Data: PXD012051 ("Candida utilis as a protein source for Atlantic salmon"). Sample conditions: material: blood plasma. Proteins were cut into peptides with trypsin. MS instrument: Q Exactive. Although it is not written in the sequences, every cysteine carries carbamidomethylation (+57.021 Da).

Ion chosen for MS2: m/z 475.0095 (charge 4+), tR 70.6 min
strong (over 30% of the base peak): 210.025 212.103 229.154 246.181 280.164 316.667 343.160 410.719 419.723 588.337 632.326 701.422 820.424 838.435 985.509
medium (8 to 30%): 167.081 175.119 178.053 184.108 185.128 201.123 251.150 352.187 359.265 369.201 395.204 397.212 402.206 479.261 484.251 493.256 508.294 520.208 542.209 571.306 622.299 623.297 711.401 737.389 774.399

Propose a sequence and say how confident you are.
KEHITQTFPNINDLVK
Conf.: 99%
Close rivals: none

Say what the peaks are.
246.181 is y2; 359.265 is y3; 588.337 is y5; 701.422 is y6; 395.204 is b3; 508.294 is b4; 737.389 is b6; 369.201 is b6^2; 838.435 is b7; 419.723 is b7^2; 985.509 is b8; 493.256 is b8^2; 229.154 is y2-17; 571.306 is y5-17; 820.424 is b7-18; 410.719 is b7-18^2; 484.251 is b8-18^2; 184.108 is internal-PN-28; 212.103 is internal-PN; 251.150 is internal-HI; 343.160 is internal-IND

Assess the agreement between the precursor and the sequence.
The mass error is -0.9 ppm, as the calculated m/z is 475.0099.